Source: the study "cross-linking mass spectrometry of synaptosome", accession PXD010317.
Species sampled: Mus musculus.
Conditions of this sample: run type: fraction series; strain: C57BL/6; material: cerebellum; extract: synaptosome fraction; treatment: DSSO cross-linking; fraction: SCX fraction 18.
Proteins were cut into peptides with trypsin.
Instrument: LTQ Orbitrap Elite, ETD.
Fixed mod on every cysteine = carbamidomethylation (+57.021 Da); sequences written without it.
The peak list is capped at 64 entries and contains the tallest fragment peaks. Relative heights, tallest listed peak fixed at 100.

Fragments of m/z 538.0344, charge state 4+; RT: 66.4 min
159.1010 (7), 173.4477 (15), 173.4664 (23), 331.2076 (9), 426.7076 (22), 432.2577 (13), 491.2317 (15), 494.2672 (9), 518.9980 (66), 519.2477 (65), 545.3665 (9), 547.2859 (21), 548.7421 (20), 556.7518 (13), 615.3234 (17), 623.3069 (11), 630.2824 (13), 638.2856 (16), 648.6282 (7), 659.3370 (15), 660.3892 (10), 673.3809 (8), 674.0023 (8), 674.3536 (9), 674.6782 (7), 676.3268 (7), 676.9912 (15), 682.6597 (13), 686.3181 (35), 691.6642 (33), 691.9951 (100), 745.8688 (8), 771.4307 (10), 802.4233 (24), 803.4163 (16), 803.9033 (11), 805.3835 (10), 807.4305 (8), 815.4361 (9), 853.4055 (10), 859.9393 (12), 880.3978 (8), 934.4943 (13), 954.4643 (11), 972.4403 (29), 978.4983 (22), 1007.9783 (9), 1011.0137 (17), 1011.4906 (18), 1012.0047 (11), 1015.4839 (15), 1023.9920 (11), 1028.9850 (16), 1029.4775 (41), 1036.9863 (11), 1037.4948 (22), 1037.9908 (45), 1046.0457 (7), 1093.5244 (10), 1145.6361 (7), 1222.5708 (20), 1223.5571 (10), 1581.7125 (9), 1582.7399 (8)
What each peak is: z3 +SLK at 331.2076 | z4 +T at 432.2577 | z5 +D at 547.2859 | z6 +E at 676.3268 | z13(2+) at 745.8688 | c5 at 545.3665 | c6 +D at 660.3892 | c12(2+) at 673.3809 | c14(2+) +EE at 802.4233 | c15(2+) +D at 859.9393
Putative peptide: LLLSTDSARQSREEDTSLK (90%)
Mods: none
Monoisotopic mass: 2148.1022 Da
Backbone bonds with an ion: 7 of 18
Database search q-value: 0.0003
Taxon: Mus musculus
Neutral mass: 2148.108 Da